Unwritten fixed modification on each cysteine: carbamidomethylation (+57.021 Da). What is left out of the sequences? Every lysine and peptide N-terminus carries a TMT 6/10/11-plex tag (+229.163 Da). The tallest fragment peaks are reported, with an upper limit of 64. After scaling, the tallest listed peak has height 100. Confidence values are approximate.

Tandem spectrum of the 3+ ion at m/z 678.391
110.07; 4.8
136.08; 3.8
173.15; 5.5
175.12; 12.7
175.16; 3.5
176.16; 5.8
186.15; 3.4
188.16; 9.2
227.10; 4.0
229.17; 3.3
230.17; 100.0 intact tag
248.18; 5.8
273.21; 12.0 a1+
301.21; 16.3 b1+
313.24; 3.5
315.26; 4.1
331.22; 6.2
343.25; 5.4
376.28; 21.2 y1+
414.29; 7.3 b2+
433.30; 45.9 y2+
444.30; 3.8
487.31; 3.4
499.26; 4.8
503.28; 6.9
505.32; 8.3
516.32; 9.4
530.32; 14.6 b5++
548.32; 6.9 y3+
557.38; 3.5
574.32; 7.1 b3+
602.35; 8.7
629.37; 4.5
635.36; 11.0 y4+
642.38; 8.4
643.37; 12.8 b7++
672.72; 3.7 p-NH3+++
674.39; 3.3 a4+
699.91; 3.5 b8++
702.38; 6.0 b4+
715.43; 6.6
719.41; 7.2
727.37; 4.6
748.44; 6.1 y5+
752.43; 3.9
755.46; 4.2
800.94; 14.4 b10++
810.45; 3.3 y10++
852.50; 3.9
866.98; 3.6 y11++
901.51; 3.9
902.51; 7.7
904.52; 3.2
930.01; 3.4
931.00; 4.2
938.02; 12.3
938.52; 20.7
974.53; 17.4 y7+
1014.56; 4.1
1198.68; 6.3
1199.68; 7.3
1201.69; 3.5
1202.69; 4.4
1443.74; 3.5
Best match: ALCQKPEISN[+0.9840]GK [0.99]
Modified residues: deamidation on N10; Molecular formula: C80[13C]12H156N19[15N]3O26S; Calculated mass: 2032.1595 Da; Bonds covered: 10 of 11; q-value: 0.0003; Protein match: Sushi domain-containing protein (G3N0S9); Location: 83-94; Organism: Bos taurus; Precursor neutral mass: 2032.151 Da

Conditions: Species: Bos taurus. The study asks how the plasma proteome of dairy cows changes during the transition from late pregnancy to early lactation, and whether it differs between over-conditioned (high body condition score) and normal cows. Plasma from 5 cows per group at days -49, +7 and +21 relative to calving was measured by TMT 10plex quantitative proteomics, with a pooled internal standard in each plex. Digestion protease: trypsin. Tandem mass spectra were obtained on Q Exactive Plus.